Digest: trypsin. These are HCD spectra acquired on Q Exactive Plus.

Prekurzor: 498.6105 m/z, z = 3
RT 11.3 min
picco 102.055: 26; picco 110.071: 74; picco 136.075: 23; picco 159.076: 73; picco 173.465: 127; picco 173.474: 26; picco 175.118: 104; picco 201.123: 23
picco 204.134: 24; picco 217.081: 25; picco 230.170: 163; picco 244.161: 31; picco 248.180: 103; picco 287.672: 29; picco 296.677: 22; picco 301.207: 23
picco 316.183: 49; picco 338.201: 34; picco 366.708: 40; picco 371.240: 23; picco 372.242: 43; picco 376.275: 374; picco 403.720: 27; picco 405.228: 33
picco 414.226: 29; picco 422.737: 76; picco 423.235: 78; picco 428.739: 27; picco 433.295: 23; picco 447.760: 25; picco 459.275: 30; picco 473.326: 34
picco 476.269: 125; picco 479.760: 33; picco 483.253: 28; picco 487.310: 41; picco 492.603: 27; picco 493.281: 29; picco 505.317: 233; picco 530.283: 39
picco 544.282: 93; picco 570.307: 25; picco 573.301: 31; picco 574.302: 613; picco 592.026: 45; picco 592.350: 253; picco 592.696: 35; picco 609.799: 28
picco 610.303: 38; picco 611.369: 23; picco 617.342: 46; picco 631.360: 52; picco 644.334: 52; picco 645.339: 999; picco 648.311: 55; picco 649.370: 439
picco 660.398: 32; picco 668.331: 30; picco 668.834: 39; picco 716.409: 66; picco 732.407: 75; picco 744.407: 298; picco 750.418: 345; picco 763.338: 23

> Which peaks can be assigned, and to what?
102.055 is imm E, 159.076 is AS internal, 201.123 is VT internal, 217.081 is SE internal, 230.170 is tag ion, 287.672 is y3-18^2, 296.677 is y3^2, 301.207 is b1, 316.183 is y4-18^2, 366.708 is y5-18^2, 372.242 is b2, 376.275 is y1, 459.275 is b3, 487.310 is y2-18, 492.603 is parent-18^3, 505.317 is y2, 574.302 is b4, 592.350 is y3, 617.342 is a5, 631.360 is y4-18, 645.339 is b5, 649.370 is y4, 716.409 is a6, 732.407 is y5-18, 744.407 is b6, 750.418 is y5

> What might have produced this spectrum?
[+229.1629]-AASDAVTGSEK[+229.1629]
Match confidence: 99%

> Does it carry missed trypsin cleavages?
No missed sites.

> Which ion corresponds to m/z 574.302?
Identity of m/z 574.302: b4 - the first 4 residues (AASD), charge 1+.

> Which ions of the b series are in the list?
b1, b2, b3, b4, b5 and b6.

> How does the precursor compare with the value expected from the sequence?
The calculated m/z is 498.6119, so the error is -2.8 ppm.